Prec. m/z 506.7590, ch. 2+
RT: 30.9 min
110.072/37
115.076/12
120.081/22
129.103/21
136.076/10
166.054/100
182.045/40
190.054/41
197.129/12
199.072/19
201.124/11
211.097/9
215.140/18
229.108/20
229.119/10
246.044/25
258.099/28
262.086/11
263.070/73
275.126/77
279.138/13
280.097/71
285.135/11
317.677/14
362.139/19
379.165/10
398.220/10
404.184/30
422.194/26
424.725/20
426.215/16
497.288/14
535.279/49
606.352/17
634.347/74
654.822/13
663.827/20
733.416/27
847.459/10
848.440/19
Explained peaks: 110.072 is H immonium; 120.081 is F immonium; 166.054 is y1; 262.086 is y2-H2O; 263.070 is y2-NH3; 275.126 is b2; 280.097 is y2; 285.135 is int. HF; 317.677 is b5++; 362.139 is y3-NH3; 379.165 is y3; 398.220 is int. HFL; 404.184 is b3-H2O; 422.194 is b3; 497.288 is int. HFLV; 535.279 is b4; 606.352 is a5; 634.347 is b5; 733.416 is b6; 847.459 is b7
Sequence: HHFLVVNM(ox) (confidence 99%)
Cleavages seen: 6 of 7; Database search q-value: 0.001; Measured neutral mass: 1011.503 Da

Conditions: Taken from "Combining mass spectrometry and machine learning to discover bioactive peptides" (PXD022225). The specimen is from Mus musculus. There was no protease digestion in this experiment. Precursor fragmentation: HCD.